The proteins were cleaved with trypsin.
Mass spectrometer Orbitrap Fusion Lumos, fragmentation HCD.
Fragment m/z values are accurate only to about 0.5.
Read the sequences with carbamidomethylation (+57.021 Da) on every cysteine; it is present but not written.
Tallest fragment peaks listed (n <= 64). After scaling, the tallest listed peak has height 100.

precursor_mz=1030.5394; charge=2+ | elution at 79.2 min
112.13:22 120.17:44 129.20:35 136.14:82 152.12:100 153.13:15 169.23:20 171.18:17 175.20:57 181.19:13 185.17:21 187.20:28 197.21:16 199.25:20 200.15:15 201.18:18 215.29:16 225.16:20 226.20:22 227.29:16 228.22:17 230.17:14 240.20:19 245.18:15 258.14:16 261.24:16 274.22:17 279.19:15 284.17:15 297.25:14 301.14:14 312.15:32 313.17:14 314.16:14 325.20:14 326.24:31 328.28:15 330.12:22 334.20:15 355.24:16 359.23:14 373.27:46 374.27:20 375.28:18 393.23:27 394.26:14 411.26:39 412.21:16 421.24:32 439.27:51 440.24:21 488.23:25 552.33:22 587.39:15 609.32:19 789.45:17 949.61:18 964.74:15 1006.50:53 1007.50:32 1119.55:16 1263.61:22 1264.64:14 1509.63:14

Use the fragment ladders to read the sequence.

Precursor m/z 1030.5394, charge 2+, neutral mass 2059.064 Da.

y ladder, read from the C-terminal end, beginning with water plus a proton (19.018):
y1 175.20: +156.18 = R
y2 274.22: +99.02 = V
y3 373.27: +99.05 = V
y4 488.23: +114.96 = D
y 789.45: +301.22 = a gap (could be D + W, in either order)
y 949.61: +160.16 = C(+57.02)
y 1006.50: +56.89 = G
y 1119.55: +113.05 = L/I
y 1263.61: +144.06 = a gap (could be G + S, in either order)
From the last y ion to the intact peptide (MH+): 796.46 = an open gap

b series (read from the N-terminus; start 1.007, a proton):
b 112.13: +111.12 = an open gap
b 225.16: +113.03 = L/I
b 326.24: +101.08 = T
b 439.27: +113.03 = L/I
b 552.33: +113.06 = L/I
b 609.32: +56.99 = G

From b 609.32, y 1263.61 and the neutral mass: 188.15 = a gap (could be G + M, or S + T, in either order)

That gives [111.12 Da]LTLLG[188.15 Da][144.06 Da]LGC[301.22 Da]DVVR; these steps do not settle the rest. I and L are not distinguished.

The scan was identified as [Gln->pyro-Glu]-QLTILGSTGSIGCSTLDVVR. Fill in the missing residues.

[Gln->pyro-Glu]-Q accounts for the 111.12 gap (calc. 111.032).
ST accounts for the 188.15 gap (calc. 188.080).
GS accounts for the 144.06 gap (calc. 144.053).
STL accounts for the 301.22 gap (calc. 301.164).
Calculated mass 2059.062 Da; observed 2059.064 Da.

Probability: 99%
Peak annotations: 112.13 [b1]; 175.20 [y1]; 197.21 [a2]; 225.16 [b2]; 274.22 [y2]; 326.24 [b3]; 355.24 [y3-H2O]; 373.27 [y3]; 411.26 [a4]; 421.24 [b4-H2O]; 439.27 [b4]; 440.24 [b4 isotope]; 488.23 [y4]; 552.33 [b5]; 609.32 [b6]; 789.45 [y7]; 949.61 [y8]; 1006.50 [y9]; 1007.50 [y9 isotope]; 1119.55 [y10]; 1263.61 [y12]; 1264.64 [y12 isotope]